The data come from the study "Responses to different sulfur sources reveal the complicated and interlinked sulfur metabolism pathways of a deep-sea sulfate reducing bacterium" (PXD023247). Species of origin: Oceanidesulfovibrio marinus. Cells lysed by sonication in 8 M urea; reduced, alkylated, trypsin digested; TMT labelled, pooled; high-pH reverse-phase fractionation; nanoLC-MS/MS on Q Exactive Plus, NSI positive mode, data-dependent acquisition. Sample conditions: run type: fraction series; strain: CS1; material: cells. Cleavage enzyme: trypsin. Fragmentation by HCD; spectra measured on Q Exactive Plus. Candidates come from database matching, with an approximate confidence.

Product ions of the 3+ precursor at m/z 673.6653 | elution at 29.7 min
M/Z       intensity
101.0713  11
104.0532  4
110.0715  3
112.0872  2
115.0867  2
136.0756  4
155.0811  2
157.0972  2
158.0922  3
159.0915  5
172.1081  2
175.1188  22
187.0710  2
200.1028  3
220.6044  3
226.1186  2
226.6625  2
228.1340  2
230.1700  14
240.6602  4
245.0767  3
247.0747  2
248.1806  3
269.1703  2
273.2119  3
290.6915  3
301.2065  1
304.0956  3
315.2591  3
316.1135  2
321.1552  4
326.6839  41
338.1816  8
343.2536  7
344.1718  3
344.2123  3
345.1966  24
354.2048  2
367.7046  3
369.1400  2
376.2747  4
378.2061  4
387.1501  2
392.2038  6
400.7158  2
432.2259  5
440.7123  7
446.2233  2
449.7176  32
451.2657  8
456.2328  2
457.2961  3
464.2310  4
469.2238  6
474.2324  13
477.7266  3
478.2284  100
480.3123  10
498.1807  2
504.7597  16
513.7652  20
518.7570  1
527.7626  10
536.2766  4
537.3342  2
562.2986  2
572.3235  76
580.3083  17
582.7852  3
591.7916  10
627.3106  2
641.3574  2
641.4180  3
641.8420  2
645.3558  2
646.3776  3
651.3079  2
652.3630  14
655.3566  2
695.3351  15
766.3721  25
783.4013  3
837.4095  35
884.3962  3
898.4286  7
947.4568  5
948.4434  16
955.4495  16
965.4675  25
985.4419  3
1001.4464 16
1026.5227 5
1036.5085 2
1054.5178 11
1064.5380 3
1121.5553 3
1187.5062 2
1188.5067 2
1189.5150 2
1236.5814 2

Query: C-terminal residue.
Arginine, written R.

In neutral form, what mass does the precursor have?
From (m/z − 1.00728) × 3 we get 2017.974 Da.

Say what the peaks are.
ion	m/z
imm. Q	101.07
imm. M	104.05
imm. H	110.07
imm. R-NH3	112.09
imm. Y	136.08
int GV	157.10
y1-NH3	158.09
int QA-CO	172.11
y1	175.12
int AD	187.07
int QA	200.10
int VQ	228.13
cleaved tag	230.17
b2++	240.66
int DE	245.08
int DM	247.07
b3++	269.17
int GDM	304.10
a1	315.26
int ADE	316.11
y2-NH3	321.16
b4++	326.68
y2	338.18
b1	343.25
int AADE	387.15
b5++	392.20
b6-H2O++	440.71
b6++	449.72
y3	451.27
b7-H2O++	469.22
y8-H2O++	474.23
b7++	478.23
b2	480.31
b8-H2O++	518.76
b8++	527.76
b3	537.33
y4-H2O	562.30
y4	580.31
b9-H2O++	582.79
b9++	591.79
b10++	627.31
b4	652.36
y5	695.34
y6	766.37
b5	783.40
y7	837.41
b6	898.43
y8-H2O	947.46
y8-NH3	948.44
b7	955.45
y8	965.47
a8	1026.52
b8-H2O	1036.51
b8	1054.52
y9	1064.54
y10	1121.56
y11	1236.58

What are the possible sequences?
[TMT6plex]-LHGDMDGVQAADEIYR
Est. probability: 0.99

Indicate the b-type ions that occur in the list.
b1, b2, b3, b4, b5, b6, b7, b8, b9 and b10.

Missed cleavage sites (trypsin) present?
No, none.